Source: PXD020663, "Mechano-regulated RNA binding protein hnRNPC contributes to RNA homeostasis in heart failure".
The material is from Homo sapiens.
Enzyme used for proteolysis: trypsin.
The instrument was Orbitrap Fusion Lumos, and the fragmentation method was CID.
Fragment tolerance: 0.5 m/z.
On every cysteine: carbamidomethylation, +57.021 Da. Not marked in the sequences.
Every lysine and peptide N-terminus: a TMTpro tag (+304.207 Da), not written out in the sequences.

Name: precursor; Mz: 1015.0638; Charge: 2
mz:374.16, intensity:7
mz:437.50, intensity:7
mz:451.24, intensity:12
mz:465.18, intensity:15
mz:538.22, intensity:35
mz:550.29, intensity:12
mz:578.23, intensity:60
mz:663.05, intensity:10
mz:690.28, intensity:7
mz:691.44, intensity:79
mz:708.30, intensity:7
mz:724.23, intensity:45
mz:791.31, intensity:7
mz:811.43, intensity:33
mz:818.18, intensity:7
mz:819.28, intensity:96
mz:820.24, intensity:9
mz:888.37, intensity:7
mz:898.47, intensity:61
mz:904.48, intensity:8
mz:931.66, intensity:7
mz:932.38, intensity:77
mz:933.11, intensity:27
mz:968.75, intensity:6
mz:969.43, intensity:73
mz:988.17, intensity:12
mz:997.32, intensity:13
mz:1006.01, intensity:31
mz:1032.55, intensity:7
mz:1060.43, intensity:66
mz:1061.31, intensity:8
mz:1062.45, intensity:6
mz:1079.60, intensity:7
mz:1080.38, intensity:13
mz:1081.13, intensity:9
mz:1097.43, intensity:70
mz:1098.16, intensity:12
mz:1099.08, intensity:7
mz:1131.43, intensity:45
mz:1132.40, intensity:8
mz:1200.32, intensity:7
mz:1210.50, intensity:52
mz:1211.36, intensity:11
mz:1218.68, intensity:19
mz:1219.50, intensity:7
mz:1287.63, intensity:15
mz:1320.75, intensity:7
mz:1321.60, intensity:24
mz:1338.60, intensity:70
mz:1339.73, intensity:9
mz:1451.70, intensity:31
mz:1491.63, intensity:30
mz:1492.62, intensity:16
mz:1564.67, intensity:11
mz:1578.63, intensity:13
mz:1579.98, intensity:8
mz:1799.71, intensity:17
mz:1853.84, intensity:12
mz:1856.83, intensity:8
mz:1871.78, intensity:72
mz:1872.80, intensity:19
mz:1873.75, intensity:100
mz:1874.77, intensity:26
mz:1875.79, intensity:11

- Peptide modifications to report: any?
  Negative.

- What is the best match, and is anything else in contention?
  CLLQIQASSGESK
Estimated probability: 0.99
Lower-ranked matches: none found

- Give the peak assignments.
  819.28 is b4, 691.44 is b3, 932.38 is b5, 969.43 is y7, 1338.60 is y10, 1097.43 is y8, 1060.43 is b6, 898.47 is y6, 578.23 is b2, 1210.50 is y9, 1131.43 is b7, 724.23 is y4, 538.22 is y2, 811.43 is y5, 1006.01 is parent-H2O^2, 1451.70 is y11, 1491.63 is b11, 1321.60 is y10-NH3, 1218.68 is b8, 1492.62 is b11+i, 1287.63 is b9-H2O, 465.18 is b1, 1080.38 is y8-NH3, 1578.63 is b12, 550.29 is a2, 451.24 is y1, 1211.36 is y9+i, 1564.67 is y12, 1339.73 is y10+i, 820.24 is b4+i, 1132.40 is b7+i, 1061.31 is b6+i, 904.48 is a5, 1219.50 is b8+i, 1032.55 is a6, 791.31 is a4

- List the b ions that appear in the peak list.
  b1, b2, b3, b4, b5, b6, b7, b8, b11 and b12.

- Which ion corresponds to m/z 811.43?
  Peak at m/z 811.43, assigned y5: the last 5 residues (SGESK), charge 1+.